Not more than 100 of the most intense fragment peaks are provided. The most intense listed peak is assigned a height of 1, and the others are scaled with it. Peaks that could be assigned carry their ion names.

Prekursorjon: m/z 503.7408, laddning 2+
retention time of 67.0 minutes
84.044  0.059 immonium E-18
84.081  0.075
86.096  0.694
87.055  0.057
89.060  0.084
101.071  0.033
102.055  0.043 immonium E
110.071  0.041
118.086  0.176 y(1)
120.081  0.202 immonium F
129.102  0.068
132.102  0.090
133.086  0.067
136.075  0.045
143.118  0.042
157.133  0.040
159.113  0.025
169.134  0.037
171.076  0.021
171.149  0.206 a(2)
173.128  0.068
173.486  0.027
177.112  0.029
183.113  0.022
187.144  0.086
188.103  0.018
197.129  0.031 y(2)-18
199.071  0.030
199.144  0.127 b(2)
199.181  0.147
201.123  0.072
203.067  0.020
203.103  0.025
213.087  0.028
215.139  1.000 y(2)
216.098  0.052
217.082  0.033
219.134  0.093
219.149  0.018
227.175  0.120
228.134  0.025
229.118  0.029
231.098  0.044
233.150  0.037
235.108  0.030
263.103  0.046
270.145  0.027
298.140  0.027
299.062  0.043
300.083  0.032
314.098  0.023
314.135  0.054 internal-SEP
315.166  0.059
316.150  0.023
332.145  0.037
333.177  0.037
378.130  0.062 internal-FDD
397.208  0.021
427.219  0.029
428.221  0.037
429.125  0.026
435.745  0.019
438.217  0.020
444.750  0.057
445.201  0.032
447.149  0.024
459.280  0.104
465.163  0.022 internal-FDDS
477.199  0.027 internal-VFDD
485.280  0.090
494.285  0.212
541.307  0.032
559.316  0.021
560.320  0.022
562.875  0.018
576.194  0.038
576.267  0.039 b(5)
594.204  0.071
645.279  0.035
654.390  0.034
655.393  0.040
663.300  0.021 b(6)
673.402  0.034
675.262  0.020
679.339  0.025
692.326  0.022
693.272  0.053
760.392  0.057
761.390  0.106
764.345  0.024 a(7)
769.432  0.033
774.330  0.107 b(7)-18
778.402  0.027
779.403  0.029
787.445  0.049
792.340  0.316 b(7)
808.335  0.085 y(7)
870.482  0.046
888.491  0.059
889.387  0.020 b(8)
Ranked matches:
#1 VVFDDSEPV [0.98]
Formula: C45H67N9O17; Error: +1.5 ppm; Explained intensity: 38%; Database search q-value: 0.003

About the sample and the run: Source species: Homo sapiens. The sample: run type: fraction series; strain: SK-N-MC expressing HLA-A*02:01; material: cells; health: Ewing sarcoma; treatment: interferon gamma; dose: 100 IU/mL; time: 24 h; extract: HLA class I peptides (bb7.2 immunoprecipitation); fraction: 7. Enzyme field: none; sample not digested. Data were collected with HCD fragmentation on Orbitrap Fusion.